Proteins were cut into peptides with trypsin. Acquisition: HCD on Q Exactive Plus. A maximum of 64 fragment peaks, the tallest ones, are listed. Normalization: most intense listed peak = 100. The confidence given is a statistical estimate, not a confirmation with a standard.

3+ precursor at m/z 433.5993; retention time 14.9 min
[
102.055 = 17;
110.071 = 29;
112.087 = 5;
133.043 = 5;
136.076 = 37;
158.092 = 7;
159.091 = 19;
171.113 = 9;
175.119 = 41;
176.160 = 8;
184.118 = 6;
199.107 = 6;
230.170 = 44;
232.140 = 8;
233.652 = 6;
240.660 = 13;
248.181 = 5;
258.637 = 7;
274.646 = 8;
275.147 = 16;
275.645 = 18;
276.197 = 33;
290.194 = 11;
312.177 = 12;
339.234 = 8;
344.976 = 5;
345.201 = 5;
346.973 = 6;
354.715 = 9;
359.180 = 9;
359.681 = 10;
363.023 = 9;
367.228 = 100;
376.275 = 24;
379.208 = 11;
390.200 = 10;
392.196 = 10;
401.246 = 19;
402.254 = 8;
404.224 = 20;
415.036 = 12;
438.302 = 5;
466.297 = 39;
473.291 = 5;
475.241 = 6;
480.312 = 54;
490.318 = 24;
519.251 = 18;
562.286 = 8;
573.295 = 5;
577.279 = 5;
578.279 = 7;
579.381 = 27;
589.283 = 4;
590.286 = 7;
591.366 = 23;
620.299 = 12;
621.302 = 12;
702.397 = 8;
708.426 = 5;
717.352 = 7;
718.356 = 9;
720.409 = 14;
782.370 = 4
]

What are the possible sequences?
{"[TMT6plex]-HLVETNK[TMT6plex]": 0.99}

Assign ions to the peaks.
376.275  y1
490.318  y2
591.366  y3
720.409  y4
367.228  b1
184.118  b1^2
480.312  b2
240.660  b2^2
579.381  b3
290.194  b3^2
708.426  b4
354.715  b4^2
473.291  y2-NH3
702.397  y4-H2O
339.234  a1
102.055  imm E
110.071  imm H
230.170  cleaved tag

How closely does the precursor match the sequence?
The theoretical m/z is 433.5993, which gives an error of +0.1 ppm.

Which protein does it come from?
Hydroxylamine oxidoreductase (E8L03_19655, A0ABX6NL64), residues 408 to 414 (shared; other genes: 1).